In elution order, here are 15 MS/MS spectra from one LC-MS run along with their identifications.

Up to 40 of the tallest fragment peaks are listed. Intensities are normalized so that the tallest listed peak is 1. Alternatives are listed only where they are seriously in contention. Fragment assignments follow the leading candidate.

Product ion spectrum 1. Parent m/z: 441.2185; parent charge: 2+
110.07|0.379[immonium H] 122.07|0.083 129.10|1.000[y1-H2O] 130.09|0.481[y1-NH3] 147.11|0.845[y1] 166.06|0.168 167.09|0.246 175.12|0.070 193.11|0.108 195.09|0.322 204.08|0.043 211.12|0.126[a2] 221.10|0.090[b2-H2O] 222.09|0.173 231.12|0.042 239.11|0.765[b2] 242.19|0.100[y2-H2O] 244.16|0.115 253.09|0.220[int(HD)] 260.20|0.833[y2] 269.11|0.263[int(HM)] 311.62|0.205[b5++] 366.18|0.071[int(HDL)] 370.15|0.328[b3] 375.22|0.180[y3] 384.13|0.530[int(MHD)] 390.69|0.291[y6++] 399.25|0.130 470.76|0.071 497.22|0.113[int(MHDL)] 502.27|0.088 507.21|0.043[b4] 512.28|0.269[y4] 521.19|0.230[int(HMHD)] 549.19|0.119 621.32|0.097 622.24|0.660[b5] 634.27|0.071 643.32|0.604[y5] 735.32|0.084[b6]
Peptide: THMHDLK (very high)
Error: -0.1 ppm
Matched intensity: 82%
Cleavages seen: 6 of 6
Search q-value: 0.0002
Residues whose order the peaks leave open: none

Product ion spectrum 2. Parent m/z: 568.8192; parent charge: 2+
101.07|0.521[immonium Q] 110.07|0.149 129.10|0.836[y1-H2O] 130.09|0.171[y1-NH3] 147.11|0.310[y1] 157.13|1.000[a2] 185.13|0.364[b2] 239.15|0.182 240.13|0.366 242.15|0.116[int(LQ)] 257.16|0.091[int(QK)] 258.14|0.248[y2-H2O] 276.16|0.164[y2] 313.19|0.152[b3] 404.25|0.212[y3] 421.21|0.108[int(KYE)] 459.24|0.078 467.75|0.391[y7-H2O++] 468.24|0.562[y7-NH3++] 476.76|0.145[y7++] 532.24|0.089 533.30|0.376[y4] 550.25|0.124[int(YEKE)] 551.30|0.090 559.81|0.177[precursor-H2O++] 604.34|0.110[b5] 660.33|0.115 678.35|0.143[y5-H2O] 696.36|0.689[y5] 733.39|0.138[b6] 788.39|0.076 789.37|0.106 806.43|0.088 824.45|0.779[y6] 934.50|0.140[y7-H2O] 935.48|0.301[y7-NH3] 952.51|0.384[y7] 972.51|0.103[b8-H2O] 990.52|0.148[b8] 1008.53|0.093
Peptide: ALQKYEKEK (very high)
Error: +0.1 ppm
Matched intensity: 86%
Cleavages seen: 7 of 8
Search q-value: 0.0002
Residues whose order the peaks leave open: A1-L2

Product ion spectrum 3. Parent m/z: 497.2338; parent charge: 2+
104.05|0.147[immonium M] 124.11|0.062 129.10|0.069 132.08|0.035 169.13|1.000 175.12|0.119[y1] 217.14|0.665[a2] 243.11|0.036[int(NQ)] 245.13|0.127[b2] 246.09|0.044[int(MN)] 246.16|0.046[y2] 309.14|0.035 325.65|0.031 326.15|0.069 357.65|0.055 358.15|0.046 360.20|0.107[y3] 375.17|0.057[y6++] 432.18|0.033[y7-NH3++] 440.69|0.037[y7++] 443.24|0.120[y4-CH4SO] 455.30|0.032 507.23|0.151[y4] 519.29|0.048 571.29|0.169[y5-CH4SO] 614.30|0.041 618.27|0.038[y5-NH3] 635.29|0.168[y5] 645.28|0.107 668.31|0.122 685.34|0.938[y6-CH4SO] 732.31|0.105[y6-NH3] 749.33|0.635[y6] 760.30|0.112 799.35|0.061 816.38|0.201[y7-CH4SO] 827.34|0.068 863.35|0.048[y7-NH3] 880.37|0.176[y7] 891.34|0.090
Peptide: LMNQM(+15.99)NAR (very high)
Error: -0.1 ppm
Matched intensity: 67%
Cleavages seen: 7 of 7
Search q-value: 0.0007
Residues whose order the peaks leave open: none

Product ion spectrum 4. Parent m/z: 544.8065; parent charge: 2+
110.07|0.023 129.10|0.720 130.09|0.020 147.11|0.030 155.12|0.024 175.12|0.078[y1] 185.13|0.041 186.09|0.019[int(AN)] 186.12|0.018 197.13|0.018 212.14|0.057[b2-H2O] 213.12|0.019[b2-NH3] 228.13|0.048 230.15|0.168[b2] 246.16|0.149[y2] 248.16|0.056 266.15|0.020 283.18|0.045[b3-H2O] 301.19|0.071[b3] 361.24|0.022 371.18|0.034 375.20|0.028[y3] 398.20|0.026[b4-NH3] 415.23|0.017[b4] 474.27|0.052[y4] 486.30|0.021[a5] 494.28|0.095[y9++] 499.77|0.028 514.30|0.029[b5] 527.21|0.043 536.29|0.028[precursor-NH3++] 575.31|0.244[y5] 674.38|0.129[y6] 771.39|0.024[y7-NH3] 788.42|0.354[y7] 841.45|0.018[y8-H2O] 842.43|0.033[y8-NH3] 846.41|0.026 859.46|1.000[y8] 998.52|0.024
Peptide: TKANVTVEAR (very high)
Error: -0.1 ppm
Matched intensity: 69%
Cleavages seen: 9 of 9
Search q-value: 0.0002
Residues whose order the peaks leave open: none

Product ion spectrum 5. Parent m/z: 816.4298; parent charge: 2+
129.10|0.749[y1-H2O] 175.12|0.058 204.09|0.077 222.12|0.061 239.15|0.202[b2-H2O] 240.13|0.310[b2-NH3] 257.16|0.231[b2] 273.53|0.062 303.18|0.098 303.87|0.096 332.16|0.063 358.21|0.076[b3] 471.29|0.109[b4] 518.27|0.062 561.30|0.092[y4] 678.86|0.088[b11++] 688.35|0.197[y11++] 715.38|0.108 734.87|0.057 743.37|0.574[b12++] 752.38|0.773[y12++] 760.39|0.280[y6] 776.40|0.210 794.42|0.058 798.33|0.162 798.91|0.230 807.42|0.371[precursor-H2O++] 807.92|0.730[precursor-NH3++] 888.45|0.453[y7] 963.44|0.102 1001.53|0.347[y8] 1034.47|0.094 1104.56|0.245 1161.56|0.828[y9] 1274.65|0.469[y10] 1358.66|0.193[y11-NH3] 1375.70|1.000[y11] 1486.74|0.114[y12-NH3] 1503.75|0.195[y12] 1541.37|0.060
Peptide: KQTLC(+57.02)LQAQREEK (very high)
Error: -0.6 ppm
Matched intensity: 81%
Cleavages seen: 10 of 12
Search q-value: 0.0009
Residues whose order the peaks leave open: A8-Q9, R10-E11

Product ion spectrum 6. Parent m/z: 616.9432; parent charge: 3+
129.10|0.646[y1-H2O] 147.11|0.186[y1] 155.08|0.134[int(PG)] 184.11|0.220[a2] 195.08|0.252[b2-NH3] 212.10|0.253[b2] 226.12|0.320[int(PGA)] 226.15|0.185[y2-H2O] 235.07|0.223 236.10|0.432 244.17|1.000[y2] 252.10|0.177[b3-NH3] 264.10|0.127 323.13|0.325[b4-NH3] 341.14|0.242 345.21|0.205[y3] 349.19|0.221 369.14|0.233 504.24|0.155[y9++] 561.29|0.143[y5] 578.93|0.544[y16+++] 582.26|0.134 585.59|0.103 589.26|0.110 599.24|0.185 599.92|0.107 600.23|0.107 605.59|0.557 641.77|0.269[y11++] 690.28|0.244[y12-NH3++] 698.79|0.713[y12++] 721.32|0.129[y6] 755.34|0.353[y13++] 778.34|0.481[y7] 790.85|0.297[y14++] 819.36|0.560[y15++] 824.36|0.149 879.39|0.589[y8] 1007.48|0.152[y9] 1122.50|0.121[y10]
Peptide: NPGALNC(+57.02)DKTGC(+57.02)SETPK (very high)
Error: -3.5 ppm
Matched intensity: 75%
Cleavages seen: 15 of 16
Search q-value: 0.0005
Residues whose order the peaks leave open: S13-E14

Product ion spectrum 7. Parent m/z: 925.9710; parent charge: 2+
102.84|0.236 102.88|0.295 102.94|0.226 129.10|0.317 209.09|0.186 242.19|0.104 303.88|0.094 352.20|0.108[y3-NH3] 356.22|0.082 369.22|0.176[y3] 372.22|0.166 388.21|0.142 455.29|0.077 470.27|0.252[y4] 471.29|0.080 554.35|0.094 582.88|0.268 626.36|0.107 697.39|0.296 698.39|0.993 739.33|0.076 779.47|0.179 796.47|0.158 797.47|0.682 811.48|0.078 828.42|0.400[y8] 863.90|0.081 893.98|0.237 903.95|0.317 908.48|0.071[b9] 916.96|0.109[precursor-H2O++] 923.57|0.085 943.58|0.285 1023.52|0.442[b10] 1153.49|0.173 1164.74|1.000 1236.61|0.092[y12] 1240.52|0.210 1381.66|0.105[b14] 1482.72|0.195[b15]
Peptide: TRAAQSPPVDSAAETPPR (high)
Error: -0.4 ppm
Matched intensity: 21%
Cleavages seen: 5 of 17
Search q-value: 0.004
Residues whose order the peaks leave open: T1-S6, P7-V9, S11-E14, P16-R18

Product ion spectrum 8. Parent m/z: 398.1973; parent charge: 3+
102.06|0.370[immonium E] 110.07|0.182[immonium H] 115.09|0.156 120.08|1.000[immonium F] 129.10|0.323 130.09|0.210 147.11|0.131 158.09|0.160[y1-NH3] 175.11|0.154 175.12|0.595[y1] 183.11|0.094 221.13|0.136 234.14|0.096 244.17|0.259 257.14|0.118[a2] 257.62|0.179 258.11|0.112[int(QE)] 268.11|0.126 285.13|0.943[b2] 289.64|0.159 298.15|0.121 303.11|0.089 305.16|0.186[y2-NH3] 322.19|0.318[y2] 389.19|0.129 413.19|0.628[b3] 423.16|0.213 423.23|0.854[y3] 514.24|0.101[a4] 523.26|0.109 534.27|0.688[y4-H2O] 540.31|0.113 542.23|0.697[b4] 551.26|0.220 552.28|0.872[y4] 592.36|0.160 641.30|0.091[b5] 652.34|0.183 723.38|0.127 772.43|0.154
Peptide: FHQEVETFR (very high)
Error: +2.3 ppm
Matched intensity: 69%
Cleavages seen: 7 of 8
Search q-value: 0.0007
Residues whose order the peaks leave open: F1-H2

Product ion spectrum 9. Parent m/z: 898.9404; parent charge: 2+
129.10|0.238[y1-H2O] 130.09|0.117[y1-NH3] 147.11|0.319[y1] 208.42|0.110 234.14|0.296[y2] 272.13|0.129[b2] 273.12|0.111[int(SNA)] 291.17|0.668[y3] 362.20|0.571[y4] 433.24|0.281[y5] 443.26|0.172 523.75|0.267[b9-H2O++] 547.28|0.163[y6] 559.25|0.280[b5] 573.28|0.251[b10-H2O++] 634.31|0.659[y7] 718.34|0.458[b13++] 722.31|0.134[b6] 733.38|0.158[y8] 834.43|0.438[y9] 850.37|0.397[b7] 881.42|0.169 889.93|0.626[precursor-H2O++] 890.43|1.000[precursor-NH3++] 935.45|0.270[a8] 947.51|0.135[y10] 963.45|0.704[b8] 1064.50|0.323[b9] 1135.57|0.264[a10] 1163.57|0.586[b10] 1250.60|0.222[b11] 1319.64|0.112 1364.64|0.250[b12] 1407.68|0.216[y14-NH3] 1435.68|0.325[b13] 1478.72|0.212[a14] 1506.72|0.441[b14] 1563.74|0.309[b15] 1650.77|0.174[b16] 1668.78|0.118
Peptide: RDTGEYQITVSNAAGSK (very high)
Error: -2.1 ppm
Matched intensity: 95%
Cleavages seen: 13 of 16
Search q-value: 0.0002
Residues whose order the peaks leave open: R1-D2, T3-E5

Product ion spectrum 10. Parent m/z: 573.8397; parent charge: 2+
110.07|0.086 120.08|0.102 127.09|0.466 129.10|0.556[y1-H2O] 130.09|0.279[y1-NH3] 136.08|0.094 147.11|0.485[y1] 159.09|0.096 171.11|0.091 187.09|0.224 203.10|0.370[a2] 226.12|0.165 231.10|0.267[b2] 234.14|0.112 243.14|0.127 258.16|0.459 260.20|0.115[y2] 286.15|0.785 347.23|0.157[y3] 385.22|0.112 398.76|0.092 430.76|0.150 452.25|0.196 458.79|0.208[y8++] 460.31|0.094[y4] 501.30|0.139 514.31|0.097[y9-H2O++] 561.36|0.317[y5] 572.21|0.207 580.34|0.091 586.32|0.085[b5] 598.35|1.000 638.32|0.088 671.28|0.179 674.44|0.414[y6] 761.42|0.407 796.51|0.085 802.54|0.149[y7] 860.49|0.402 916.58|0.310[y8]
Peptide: TENKITLSIK (very high)
Error: -0.6 ppm
Matched intensity: 40%
Cleavages seen: 8 of 9
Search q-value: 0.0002
Residues whose order the peaks leave open: T1-E2

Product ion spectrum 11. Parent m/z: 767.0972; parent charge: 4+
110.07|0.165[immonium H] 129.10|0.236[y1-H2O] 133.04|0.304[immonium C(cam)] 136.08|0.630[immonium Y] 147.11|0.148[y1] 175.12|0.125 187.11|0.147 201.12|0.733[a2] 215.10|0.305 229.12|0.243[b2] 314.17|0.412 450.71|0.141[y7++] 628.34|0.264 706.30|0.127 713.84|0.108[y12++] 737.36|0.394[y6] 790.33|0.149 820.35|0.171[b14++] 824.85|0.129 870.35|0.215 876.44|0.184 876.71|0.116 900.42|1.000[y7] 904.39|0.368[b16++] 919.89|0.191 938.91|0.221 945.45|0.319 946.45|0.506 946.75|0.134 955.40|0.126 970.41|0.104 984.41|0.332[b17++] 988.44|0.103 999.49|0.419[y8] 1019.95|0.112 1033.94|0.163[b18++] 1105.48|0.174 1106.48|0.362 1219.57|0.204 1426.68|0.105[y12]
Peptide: DLPIHAC(+57.02)SYC(+57.02)GIHDPAC(+57.02)VVYC(+57.02)NTSKK (high)
Error: -2.2 ppm
Matched intensity: 54%
Cleavages seen: 8 of 25
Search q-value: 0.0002
Residues whose order the peaks leave open: D1-L2, P3-D14, P15-A16, C21-K25

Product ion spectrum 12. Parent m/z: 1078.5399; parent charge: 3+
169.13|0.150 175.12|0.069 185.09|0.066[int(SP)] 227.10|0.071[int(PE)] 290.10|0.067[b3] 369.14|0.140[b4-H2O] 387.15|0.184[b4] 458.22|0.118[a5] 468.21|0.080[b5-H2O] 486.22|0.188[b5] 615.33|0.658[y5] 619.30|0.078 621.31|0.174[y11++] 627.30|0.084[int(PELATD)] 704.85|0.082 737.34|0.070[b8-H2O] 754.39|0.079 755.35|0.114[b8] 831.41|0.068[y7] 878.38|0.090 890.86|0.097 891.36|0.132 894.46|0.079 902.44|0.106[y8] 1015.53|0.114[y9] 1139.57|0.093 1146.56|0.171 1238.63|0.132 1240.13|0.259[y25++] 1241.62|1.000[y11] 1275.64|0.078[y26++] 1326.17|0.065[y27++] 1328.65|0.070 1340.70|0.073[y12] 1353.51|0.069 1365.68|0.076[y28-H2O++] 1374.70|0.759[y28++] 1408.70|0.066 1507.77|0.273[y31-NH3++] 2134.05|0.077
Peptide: SDSPVPTAPTSGGPKPSTASAVPELATDPELEK (high)
Error: -0.3 ppm
Matched intensity: 76%
Cleavages seen: 12 of 32
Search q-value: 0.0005
Residues whose order the peaks leave open: S1-S3, P9-A21, P23-E24, T27-D28, P29-K33

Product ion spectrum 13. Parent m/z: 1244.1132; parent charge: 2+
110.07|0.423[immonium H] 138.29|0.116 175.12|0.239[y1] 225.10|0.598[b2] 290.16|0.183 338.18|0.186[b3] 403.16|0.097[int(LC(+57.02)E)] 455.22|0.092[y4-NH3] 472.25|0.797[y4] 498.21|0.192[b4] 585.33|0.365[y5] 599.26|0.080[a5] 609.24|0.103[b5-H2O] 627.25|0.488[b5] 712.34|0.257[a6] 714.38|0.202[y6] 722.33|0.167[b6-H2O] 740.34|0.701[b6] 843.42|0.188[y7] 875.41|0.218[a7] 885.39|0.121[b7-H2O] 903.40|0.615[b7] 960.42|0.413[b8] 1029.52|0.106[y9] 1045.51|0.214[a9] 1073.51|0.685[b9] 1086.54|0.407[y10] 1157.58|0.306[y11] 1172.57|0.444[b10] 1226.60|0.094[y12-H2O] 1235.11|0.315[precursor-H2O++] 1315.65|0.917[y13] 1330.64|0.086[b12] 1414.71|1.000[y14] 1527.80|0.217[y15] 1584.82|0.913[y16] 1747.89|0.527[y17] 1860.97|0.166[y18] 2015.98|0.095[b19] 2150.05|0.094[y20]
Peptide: HSLC(+57.02)ELYGIVASAGSVEELPAER (very high)
Error: +0.3 ppm
Matched intensity: 98%
Cleavages seen: 17 of 22
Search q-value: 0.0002
Residues whose order the peaks leave open: H1-S2, A11-S12, S15-V16, P20-E22

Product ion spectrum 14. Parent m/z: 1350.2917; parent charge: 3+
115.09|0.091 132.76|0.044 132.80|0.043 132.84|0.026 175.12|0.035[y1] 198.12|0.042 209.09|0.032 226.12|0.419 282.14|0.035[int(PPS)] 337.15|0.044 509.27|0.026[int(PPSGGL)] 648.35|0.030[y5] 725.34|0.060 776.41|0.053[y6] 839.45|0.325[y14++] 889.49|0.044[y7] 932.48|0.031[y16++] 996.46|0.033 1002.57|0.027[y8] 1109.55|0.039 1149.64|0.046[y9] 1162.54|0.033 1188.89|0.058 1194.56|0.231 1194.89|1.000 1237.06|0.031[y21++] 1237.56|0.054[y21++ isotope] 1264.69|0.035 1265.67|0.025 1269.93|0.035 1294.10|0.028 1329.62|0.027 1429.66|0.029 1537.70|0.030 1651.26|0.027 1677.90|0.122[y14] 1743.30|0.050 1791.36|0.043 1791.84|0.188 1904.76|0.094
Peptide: (+42.01)-AEPQPPSGGLTDEAALSC(+57.02)C(+57.02)SDADPSTKDFLLQQTMLR (high)
Error: +0.8 ppm
Matched intensity: 23%
Cleavages seen: 9 of 36
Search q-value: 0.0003
Residues whose order the peaks leave open: A1-L16, S17-D21, A22-D23, P24-D28, Q33-L36

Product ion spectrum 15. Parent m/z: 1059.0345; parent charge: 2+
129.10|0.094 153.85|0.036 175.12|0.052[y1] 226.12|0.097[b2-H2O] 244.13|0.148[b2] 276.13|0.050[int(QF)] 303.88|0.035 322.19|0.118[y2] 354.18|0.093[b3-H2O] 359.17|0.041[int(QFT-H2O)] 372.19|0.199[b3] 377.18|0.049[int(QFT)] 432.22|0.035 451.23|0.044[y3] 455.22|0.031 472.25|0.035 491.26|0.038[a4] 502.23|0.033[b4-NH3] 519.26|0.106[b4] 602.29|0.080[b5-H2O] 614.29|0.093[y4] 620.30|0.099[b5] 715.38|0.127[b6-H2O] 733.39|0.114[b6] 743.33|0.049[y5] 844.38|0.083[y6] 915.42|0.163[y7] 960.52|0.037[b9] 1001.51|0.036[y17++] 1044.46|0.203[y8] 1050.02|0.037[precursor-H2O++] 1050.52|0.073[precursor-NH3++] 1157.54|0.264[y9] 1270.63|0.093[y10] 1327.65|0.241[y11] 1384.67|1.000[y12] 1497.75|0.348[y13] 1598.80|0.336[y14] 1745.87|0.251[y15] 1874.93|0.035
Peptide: DKQFTIGGLLEATEYEFR (very high)
Error: +3.2 ppm
Matched intensity: 94%
Cleavages seen: 17 of 17
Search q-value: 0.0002
Residues whose order the peaks leave open: none

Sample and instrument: Sample origin: Homo sapiens. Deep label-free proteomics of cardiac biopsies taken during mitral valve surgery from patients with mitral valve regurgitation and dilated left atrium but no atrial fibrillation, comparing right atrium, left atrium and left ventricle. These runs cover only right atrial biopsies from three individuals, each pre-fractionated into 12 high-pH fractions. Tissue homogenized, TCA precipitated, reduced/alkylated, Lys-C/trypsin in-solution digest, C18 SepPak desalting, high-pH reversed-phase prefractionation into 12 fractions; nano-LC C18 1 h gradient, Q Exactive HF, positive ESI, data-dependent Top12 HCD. Recorded for this sample: material: right atrium biopsy; clinical group: mitral valve regurgitation; fraction: 1. The digesting enzyme was trypsin. Fragmentation type: HCD.